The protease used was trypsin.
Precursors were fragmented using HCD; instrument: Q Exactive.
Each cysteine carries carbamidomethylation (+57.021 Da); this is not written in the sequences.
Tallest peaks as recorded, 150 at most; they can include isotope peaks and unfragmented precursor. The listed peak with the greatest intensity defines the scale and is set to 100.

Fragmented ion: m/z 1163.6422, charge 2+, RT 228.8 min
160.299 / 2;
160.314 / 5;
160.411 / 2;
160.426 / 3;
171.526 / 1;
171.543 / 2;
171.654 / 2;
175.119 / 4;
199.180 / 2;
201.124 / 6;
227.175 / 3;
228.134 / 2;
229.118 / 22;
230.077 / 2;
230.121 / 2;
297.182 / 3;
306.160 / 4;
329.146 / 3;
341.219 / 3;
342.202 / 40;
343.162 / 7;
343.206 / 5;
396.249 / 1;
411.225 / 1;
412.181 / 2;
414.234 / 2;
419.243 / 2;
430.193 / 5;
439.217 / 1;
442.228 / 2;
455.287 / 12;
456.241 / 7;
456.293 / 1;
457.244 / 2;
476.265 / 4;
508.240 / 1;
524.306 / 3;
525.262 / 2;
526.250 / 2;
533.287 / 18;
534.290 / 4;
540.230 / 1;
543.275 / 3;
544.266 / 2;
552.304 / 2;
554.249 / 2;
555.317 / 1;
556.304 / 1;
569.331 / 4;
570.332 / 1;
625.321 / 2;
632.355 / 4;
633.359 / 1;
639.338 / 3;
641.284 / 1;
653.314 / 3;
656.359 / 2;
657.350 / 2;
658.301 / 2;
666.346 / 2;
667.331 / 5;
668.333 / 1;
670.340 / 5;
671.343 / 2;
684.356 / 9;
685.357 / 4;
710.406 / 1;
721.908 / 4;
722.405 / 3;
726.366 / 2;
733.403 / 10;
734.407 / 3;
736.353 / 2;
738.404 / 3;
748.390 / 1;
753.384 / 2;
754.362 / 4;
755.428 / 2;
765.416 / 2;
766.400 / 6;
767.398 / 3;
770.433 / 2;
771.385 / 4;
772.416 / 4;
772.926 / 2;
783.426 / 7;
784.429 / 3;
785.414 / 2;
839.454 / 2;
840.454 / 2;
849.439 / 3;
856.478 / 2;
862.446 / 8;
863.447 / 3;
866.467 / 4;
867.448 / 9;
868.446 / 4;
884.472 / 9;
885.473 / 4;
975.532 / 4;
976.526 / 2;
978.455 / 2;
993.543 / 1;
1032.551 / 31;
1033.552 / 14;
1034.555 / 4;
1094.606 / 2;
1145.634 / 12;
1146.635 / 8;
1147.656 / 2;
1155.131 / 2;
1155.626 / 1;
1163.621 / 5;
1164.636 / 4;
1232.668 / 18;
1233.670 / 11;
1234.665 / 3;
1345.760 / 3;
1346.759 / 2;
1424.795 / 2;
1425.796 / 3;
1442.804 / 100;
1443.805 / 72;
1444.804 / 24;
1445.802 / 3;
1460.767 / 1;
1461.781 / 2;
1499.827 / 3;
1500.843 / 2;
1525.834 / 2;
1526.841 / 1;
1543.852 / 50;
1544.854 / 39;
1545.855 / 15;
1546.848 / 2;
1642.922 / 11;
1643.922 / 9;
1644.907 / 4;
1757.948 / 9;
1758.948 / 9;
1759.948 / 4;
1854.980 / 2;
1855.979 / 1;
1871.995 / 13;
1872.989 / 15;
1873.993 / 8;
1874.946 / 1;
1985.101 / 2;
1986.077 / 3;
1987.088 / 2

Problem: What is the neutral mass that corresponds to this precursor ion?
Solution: With 1.00728 as the proton mass, (m/z − 1.00728) × 2 = 2325.270 Da.

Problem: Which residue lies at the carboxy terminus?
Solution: It is arginine (R).

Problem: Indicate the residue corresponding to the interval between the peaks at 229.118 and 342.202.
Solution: The distance between the peaks is 113.084, which fits the residue mass of leucine or isoleucine (L/I), 113.084.

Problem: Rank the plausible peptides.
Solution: DLLLNDVTPLSLGLETVGGLMR
P(correct): 0.99
Runners-up: -

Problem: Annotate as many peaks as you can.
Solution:
mz,ion
1442.804,y14
1443.805,y14 isotope
1543.852,y15
342.202,b3
1544.854,y15 isotope
1032.551,y10
1444.804,y14 2nd isotope
229.118,b2
533.287,y5
1232.668,y12
1545.855,y15 2nd isotope
1872.989,y18 isotope
1033.552,y10 isotope
1871.995,y18
455.287,b4
1145.634,y11
1233.670,y12 isotope
1642.922,y16
733.403,y7
684.356,b6
1757.948,y17
1758.948,y17 isotope
867.448,b8-NH3
884.472,b8
1643.922,y16 isotope
1873.993,y18 2nd isotope
1146.635,y11 isotope
862.446,y8
343.162,internal LND
783.426,b7
201.124,a2
766.400,b7-NH3
430.193,internal NDVT
667.331,b6-NH3
343.206,b3 isotope
476.265,y4
534.290,y5 isotope
632.355,y6
175.119,y1
1034.555,y10 2nd isotope
975.532,y9
885.473,b8 isotope
866.467,b8-H2O
721.908,y14++
569.331,b5
1759.948,y17 2nd isotope
306.160,y2
868.446,b8-NH3 isotope
685.357,b6 isotope
1445.802,y14 3rd isotope
329.146,internal NDV
767.398,b7-NH3 isotope
784.429,b7 isotope
1234.665,y12 2nd isotope
863.447,y8 isotope
227.175,internal LL
734.407,y7 isotope
1345.760,y13
722.405,y14++ isotope
1425.796,y14-H2O isotope
341.219,internal LLN
765.416,b7-H2O
442.228,internal LNDV
552.304,b5-NH3
666.346,b6-H2O
1346.759,y13 isotope
1546.848,y15 3rd isotope
1424.795,y14-H2O
1525.834,y15-H2O
230.077,internal ND
1854.980,y18-NH3
228.134,internal LN
230.121,b2 isotope
656.359,a6
199.180,internal LL-CO
755.428,a7
419.243,y3
1094.606,b10
1155.131,p-NH3++
856.478,a8
633.359,y6 isotope
456.293,b4 isotope
570.332,b5 isotope
668.333,b6-NH3 isotope
1155.626,p-NH3++ isotope
1855.979,y18-NH3 isotope
1526.841,y15-H2O isotope

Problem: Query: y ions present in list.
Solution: y1, y2, y3, y4, y5, y6, y7, y8, y9, y10, y11, y12, y13, y14, y15, y16, y17 and y18.

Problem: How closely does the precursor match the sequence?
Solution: The m/z calculates to 1163.6380, so the error is +3.6 ppm.

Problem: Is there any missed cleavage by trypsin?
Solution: There are none.

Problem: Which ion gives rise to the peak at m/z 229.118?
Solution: For m/z 229.118, the assignment is b2: the first 2 residues (DL), charge 1+.